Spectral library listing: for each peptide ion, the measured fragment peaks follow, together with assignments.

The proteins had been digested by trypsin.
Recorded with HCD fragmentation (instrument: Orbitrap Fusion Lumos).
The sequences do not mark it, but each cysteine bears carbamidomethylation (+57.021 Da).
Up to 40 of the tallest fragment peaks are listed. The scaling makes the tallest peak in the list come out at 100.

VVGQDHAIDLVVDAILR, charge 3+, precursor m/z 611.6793
- 102.055(9)
- 120.081(14)
- 136.076(14)
- 143.118(11)
- 171.150(31) <a2>
- 175.120(8) <y1>
- 187.145(8)
- 189.088(8)
- 199.145(11) <b2>
- 207.114(8)
- 217.083(14)
- 282.182(10)
- 288.204(8) <y2>
- 297.170(15)
- 353.220(10)
- 355.072(11)
- 395.231(8)
- 466.304(18)
- 472.326(20) <y4>
- 575.321(7)
- 579.389(11)
- 587.354(39) <y5>
- 593.332(100)
- 686.422(49) <y6>
- 692.400(28)
- 708.432(55)
- 737.324(7)
- 785.491(11) <y7>
- 811.398(7)
- 817.950(34) <y15(2+)>
- 821.442(20) <b16-17(2+)>
- 821.518(16)
- 867.481(8) <y16(2+)>
- 904.553(8)
- 908.475(37)
- 935.461(17) <b9>
- 949.477(8)
- 1009.524(15)
- 1048.546(27) <b10>
- 1147.613(10) <b11>
ID confidence: 0.99